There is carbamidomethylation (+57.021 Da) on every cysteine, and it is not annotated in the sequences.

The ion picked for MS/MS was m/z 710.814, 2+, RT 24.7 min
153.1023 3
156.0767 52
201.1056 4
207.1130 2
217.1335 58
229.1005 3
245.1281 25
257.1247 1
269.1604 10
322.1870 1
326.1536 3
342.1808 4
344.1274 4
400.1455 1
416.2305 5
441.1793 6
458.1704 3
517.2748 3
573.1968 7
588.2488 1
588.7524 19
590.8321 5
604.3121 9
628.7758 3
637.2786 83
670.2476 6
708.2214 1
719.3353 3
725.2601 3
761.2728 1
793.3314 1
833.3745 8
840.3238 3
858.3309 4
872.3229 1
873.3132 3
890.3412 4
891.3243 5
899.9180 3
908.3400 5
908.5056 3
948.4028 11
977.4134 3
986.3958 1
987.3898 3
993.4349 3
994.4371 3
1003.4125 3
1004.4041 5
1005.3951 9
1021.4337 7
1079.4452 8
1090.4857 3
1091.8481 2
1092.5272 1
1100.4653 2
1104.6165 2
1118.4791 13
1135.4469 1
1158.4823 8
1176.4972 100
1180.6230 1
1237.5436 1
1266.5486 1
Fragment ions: 156.0767 (y1 +H); 269.1604 (y2 +L); 416.2305 (y3 +F); 517.2748 (y4 +T); 604.3121 (y5 +S); 719.3353 (y6 +D); 833.3745 (y7 +N); 948.4028 (y8 +D); 1079.4452 (y9 +M); 1176.4972 (y10 +P); 588.7524 (y10++); 637.2786 (y11++ +P); 245.1281 (b2 +FP); 342.1808 (b3 +P); 588.2488 (b5 +MD); 1005.3951 (b9); 1158.4823 (y10-H2O); 987.3898 (b9-H2O); 1135.4469 (b10-NH3); 217.1335 (a2); 201.1056 (int PM-CO); 229.1005 (int PM); 326.1536 (int PPM); 344.1274 (int PMD); 441.1793 (int PPMD); 458.1704 (int PMDN); 573.1968 (int PMDND); 670.2476 (int PPMDND)
Sequence: FPPMDNDSTFLH
Match probability: 0.99
Formula: C64H89N15O20S | Monoisotopic mass: 1419.6129 Da | Backbone bonds with an ion: 11 of 11 | Source protein: TRAF family member-associated NF-kappa-B activator (TANK, Q92844) | Order not fixed by the main ion series: none

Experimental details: The analysed material came from Homo sapiens. Virotrap traps protein complexes inside HIV-1 GAG-based virus-like particles released from HEK293T cells, avoiding cell lysis. Particles were purified and analysed by LC-MS/MS for several GAG-bait fusions (A20 with and without TNF, FADD, MYD88, NEMO, RNF41, TANK) against 19 unrelated control experiments. Small-molecule targets were also trapped using a GAG-eDHFR bait with methotrexate-linked simvastatin, tamoxifen or reversine versus DMSO. Recorded for this sample: strain: HEK293T; material: virus-like particles; genotype: GAG-TANK bait. The fragments were produced by HCD.